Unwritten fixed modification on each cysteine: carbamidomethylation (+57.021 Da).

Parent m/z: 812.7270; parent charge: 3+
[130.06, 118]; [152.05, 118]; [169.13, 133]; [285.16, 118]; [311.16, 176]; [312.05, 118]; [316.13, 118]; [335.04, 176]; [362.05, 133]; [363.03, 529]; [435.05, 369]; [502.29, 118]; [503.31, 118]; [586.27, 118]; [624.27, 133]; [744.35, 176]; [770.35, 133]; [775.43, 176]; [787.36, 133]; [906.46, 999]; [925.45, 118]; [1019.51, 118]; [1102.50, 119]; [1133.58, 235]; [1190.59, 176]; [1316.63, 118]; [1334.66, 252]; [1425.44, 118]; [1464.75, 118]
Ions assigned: int(GNI) 285.16; int(GSGN) 316.13; b7-NH3 770.35; b7 787.36; y7 906.46; y16²⁺ 925.45; b9 1102.50; y9 1133.58; y10 1190.59; y12-H2O 1316.63; y12 1334.66
ID: EM[+15.9949]PVNSIWEGSGNIMCLDVLR
How sure: 0.90
Alternative assignments: none close
Elemental formula: C103H166N28O34S3
Matched intensity: 45%
Source protein: Putative acyl-CoA dehydrogenase AidB (aidB, P33224)
Taxon: Escherichia coli
Measured neutral mass: 2435.159 Da
Order not shown by the fragments: E1-N5, S6-I7, W8-E9, G10-S11, N13-I14, M15-R21

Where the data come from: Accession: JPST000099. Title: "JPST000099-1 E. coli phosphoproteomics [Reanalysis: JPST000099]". Source species: Escherichia coli. The proteins underwent trypsin digestion. For these measurements the instrument was TripleTOF 5600.